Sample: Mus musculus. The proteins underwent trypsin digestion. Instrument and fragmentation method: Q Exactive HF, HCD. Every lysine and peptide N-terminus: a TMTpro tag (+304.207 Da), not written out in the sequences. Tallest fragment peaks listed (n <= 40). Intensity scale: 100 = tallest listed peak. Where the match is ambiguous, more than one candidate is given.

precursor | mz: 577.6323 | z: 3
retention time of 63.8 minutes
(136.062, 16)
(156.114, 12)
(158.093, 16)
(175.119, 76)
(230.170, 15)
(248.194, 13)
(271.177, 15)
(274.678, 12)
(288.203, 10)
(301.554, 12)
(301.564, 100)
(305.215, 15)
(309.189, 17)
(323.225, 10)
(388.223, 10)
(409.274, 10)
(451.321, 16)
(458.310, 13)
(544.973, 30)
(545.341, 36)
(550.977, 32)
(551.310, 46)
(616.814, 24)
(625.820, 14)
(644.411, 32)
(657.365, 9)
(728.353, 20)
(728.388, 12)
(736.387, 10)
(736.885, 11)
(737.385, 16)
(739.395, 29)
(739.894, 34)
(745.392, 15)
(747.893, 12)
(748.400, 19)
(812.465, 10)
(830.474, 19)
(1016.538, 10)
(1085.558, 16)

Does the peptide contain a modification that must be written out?
Yes. Reportable: phosphorylation on S3.

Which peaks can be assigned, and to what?
175.119 y1 +R, 288.203 y2 +L, 458.310 y4 +GL, 545.341 y5 +S, 644.411 y6 +V, 830.474 y8 +GE, 1016.538 y10 +GE, 274.678 b2++ +SR, 158.093 y1-NH3, 271.177 y2-NH3, 812.465 y8-H2O, 1085.558 y11-H3PO4, 309.189 b3-H3PO4++, 616.814 b10-H3PO4++, 544.973 p-H3PO4+++, 305.215 intact tag

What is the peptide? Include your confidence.
SRS[Phospho]GEGEVSGLLR - 0.95